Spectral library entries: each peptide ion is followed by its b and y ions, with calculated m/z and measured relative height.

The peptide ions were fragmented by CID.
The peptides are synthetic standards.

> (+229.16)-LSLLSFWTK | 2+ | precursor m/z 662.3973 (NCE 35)
248.160	31.2 [y2]
334.674	3.3 [y5^2]
343.254	16.4 [b1]
430.286	11.5 [b2]
434.240	34.4 [y3]
491.274	9.8 [y8^2]
543.370	39.4 [b3]
581.308	29.5 [y4]
656.454	19.7 [b4]
668.340	4.9 [y5]
743.486	55.8 [b5]
781.424	11.5 [y6]
890.555	100.0 [b6]
894.508	3.3 [y7]
981.540	21.3 [y8]
1076.634	57.4 [b7]
1177.682	32.8 [b8]

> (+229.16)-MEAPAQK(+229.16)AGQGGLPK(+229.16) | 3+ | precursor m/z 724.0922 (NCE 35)
361.211	15.0 [b1]
376.276	15.0 [y1]
473.328	100.0 [y2]
490.253	57.0 [b2]
561.290	39.0 [b3]
586.413	7.0 [y3]
607.852	45.0 [b7^2]
643.434	50.0 [y4]
657.419	18.0 [y9^2]
658.343	4.0 [b4]
671.881	22.0 [b9^2]
700.456	30.0 [y5]
729.380	6.0 [b5]
735.911	34.0 [b10^2]
756.967	5.0 [y11^2]
764.421	18.0 [b11^2]
792.932	47.0 [b12^2]
805.493	77.0 [y12^2]
828.514	6.0 [y6]
841.012	59.0 [y13^2]
849.474	69.0 [b13^2]
857.439	10.0 [b6]
885.536	32.0 [y7]
898.000	8.0 [b14^2]
905.533	50.0 [y14^2]
956.573	22.0 [y8]
1214.697	2.0 [b7]
1285.734	2.0 [b8]
1313.831	3.0 [y9]
1342.755	1.0 [b9]
1470.814	1.0 [b10]
1512.926	1.0 [y11]
1527.835	1.0 [b11]
1697.941	4.0 [b13]

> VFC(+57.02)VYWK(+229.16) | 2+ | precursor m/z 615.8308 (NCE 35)
247.144	5.0 [b2]
376.276	94.0 [y1]
407.175	31.0 [b3]
412.747	7.0 [y4^2]
492.762	28.0 [y5^2]
506.243	26.0 [b4]
562.355	100.0 [y2]
566.297	11.0 [y6^2]
669.307	47.0 [b5]
725.418	99.0 [y3]
824.487	26.0 [y4]
855.386	32.0 [b6]
984.517	10.0 [y5]

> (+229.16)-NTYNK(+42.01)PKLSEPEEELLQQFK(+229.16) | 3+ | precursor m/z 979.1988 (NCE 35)
344.213	7.0 [b1]
376.276	100.0 [y1]
390.234	5.0 [y4^2]
445.261	5.0 [b2]
446.740	8.0 [b5^2]
495.266	2.0 [b6^2]
503.318	2.0 [y6^2]
523.344	49.0 [y2]
559.314	10.0 [b7^2]
567.840	5.0 [y7^2]
608.324	30.0 [b3]
615.856	12.0 [b8^2]
632.361	9.0 [y8^2]
651.403	50.0 [y3]
659.372	20.0 [b9^2]
696.882	13.0 [y9^2]
722.367	7.0 [b4]
723.893	31.0 [b10^2]
745.409	47.0 [y10^2]
772.420	29.0 [b11^2]
779.461	76.0 [y4]
809.930	43.0 [y11^2]
836.941	20.0 [b12^2]
853.446	25.0 [y12^2]
892.473	78.0 [b5]
901.462	29.0 [b13^2]
909.988	29.0 [y13^2]
965.983	24.0 [b14^2]
989.525	12.0 [b6]
1005.629	33.0 [y6]
1022.525	37.0 [b15^2]
1079.068	29.0 [b16^2]
1107.615	8.0 [y16^2]
1117.620	15.0 [b7]
1134.672	34.0 [y7]
1143.097	37.0 [b17^2]
1164.636	9.0 [y17^2]
1207.126	38.0 [b18^2]
1230.704	21.0 [b8]
1246.168	10.0 [y18^2]
1263.715	16.0 [y8]
1280.660	65.0 [b19^2]
1296.692	30.0 [y19^2]
1317.736	31.0 [b9]
1392.757	17.0 [y9]
1446.779	27.0 [b10]
1489.810	23.0 [y10]
1543.832	5.0 [b11]
1618.853	12.0 [y11]
1672.874	2.0 [b12]
1705.885	4.0 [y12]
1801.917	43.0 [b13]
1818.969	2.0 [y13]
1930.960	1.0 [b14]

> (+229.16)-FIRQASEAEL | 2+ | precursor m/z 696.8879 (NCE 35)
377.239	3.0 [b1]
423.263	2.0 [b5^2]
466.779	3.0 [b6^2]
490.323	3.0 [b2]
531.301	32.0 [b7^2]
566.819	22.0 [b8^2]
631.341	100.0 [b9^2]
646.424	4.0 [b3]
845.519	3.0 [b5]
903.453	3.0 [y8]
932.552	2.0 [b6]
1016.537	5.0 [y9]
1061.594	4.0 [b7]
1132.631	4.0 [b8]
1261.674	1.0 [b9]

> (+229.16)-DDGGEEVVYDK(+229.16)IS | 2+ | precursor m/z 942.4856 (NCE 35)
345.197	7.7 [b1]
460.224	46.1 [b2]
574.267	15.4 [b4]
576.392	84.6 [y3]
691.419	15.4 [y4]
703.310	15.4 [b5]
832.352	46.1 [b6]
833.422	92.3 [b11^2]
854.482	38.5 [y5]
889.964	100.0 [b12^2]
931.421	23.1 [b7]
953.551	15.4 [y6]
1030.489	46.1 [b8]
1052.619	30.8 [y7]
1181.661	15.4 [y8]
1193.552	15.4 [b9]
1308.579	92.3 [b10]
1367.726	7.7 [y10]
1424.747	46.1 [y11]
1539.774	15.4 [y12]

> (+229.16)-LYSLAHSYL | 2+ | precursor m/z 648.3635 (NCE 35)
343.254	2.0 [b1]
382.197	1.0 [y3]
457.768	45.0 [b6^2]
501.285	100.0 [b7^2]
506.318	2.0 [b2]
519.256	10.0 [y4]
582.816	43.0 [b8^2]
590.293	3.0 [y5]
593.350	3.0 [b3]
706.434	11.0 [b4]
777.471	54.0 [b5]
914.530	11.0 [b6]
953.473	1.0 [y8]
1001.562	3.0 [b7]

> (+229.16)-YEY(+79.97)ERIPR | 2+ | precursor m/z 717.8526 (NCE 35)
271.182	2.0 [y4^2]
272.172	57.0 [y2]
385.256	59.0 [y3]
393.234	40.0 [b1]
457.218	2.0 [y6^2]
522.276	100.0 [b2]
525.728	25.0 [b5^2]
541.357	55.0 [y4]
582.270	53.0 [b6^2]
630.797	21.0 [b7^2]
765.306	13.0 [b3]
894.348	82.0 [b4]
913.429	82.0 [y6]
1042.472	44.0 [y7]
1050.449	35.0 [b5]
1163.534	51.0 [b6]
1260.586	14.0 [b7]

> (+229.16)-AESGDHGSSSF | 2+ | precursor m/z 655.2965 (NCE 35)
253.118	4.2 [y2]
301.207	13.5 [b1]
340.150	2.1 [y3]
413.698	30.2 [b6^2]
427.182	2.1 [y4]
430.250	17.7 [b2]
442.209	52.1 [b7^2]
484.204	7.3 [y5]
485.725	100.0 [b8^2]
505.197	3.1 [y10^2]
517.282	5.2 [b3]
529.241	40.6 [b9^2]
572.757	40.6 [b10^2]
574.303	8.3 [b4]
621.263	21.9 [y6]
689.330	55.2 [b5]
736.290	1.0 [y7]
793.311	1.0 [y8]
826.389	47.9 [b6]
880.343	9.4 [y9]
883.411	11.5 [b7]
970.443	4.2 [b8]
1009.386	2.1 [y10]

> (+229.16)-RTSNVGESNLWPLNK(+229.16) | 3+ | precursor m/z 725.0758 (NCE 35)
350.731	15.4 [y4^2]
376.276	7.7 [y1]
443.771	5.1 [y5^2]
487.319	7.7 [b2]
490.319	12.8 [y2]
587.804	43.6 [b9^2]
603.403	10.3 [y3]
644.346	56.4 [b10^2]
688.394	10.3 [b4]
693.883	43.6 [y10^2]
700.456	100.0 [y4]
737.386	64.1 [b11^2]
800.438	2.6 [y12^2]
842.454	5.1 [b13^2]
886.535	12.8 [y5]
899.476	7.7 [b14^2]
973.526	5.1 [b7]
999.619	5.1 [y6]
1174.601	2.6 [b9]
1287.685	7.7 [b10]
1473.765	7.7 [b11]

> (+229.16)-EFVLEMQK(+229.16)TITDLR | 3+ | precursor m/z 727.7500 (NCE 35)
288.203	19.0 [y2]
359.213	1.0 [b1]
506.281	2.0 [b2]
605.350	3.0 [b3]
667.887	2.0 [y9^2]
718.409	2.0 [y6]
732.420	2.0 [b8^2]
782.944	2.0 [b9^2]
788.950	1.0 [y11^2]
839.486	3.0 [b10^2]
847.476	4.0 [b5]
890.010	2.0 [b11^2]
912.019	1.0 [y13^2]
947.523	100.0 [b12^2]
1004.065	1.0 [b13^2]

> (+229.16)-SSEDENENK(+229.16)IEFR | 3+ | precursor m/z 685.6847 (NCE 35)
317.202	2.0 [b1]
322.187	52.0 [y2]
404.234	2.0 [b2]
451.230	2.0 [y3]
461.290	2.0 [y5^2]
518.311	31.0 [y6^2]
533.277	9.0 [b3]
564.314	4.0 [y4]
582.832	3.0 [y7^2]
639.854	26.0 [y8^2]
648.304	66.0 [b4]
704.375	89.0 [y9^2]
746.370	20.0 [b9^2]
761.889	12.0 [y10^2]
777.346	16.0 [b5]
802.912	17.0 [b10^2]
826.410	3.0 [y11^2]
867.433	100.0 [b11^2]
869.926	12.0 [y12^2]
891.389	5.0 [b6]
940.968	32.0 [b12^2]
1020.432	10.0 [b7]
1035.615	2.0 [y6]

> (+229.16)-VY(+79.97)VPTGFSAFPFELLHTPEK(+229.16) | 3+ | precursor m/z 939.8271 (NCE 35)
301.689	1.0 [y3^2]
329.239	3.0 [b1]
376.276	18.0 [y1]
420.742	3.0 [y5^2]
477.285	1.0 [y6^2]
505.318	6.0 [y2]
533.827	3.0 [y7^2]
572.268	13.0 [b2]
598.348	3.0 [y8^2]
602.371	100.0 [y3]
671.337	33.0 [b3]
671.882	10.0 [y9^2]
703.419	55.0 [y4]
720.408	33.0 [y10^2]
768.389	1.0 [b4]
793.943	9.0 [y11^2]
829.461	7.0 [y12^2]
840.478	53.0 [y5]
869.437	10.0 [b5]
872.977	9.0 [y13^2]
926.459	12.0 [b6]
953.562	11.0 [y6]
975.022	6.0 [y15^2]
1025.546	1.0 [y16^2]
1058.031	37.0 [b16^2]
1066.646	11.0 [y7]
1073.527	23.0 [b7]
1108.555	28.0 [b17^2]
1123.607	4.0 [y18^2]
1160.559	1.0 [b8]
1195.688	5.0 [y8]
1221.603	10.0 [b19^2]
1231.596	5.0 [b9]
1245.121	2.0 [y19^2]
1342.757	3.0 [y9]
1378.665	56.0 [b10]
1439.810	18.0 [y10]
1586.878	1.0 [y11]
1622.786	1.0 [b12]
1751.828	3.0 [b13]
1864.912	3.0 [b14]
1977.996	7.0 [b15]

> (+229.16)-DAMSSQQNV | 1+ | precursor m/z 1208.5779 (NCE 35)
345.197	3.0 [b1]
416.234	13.0 [b2]
488.246	1.0 [y4]
547.275	27.0 [b3]
634.307	28.0 [b4]
721.339	18.0 [b5]
793.351	2.0 [y7]
849.397	41.0 [b6]
864.388	8.0 [y8]
977.456	88.0 [b7]
1091.499	100.0 [b8]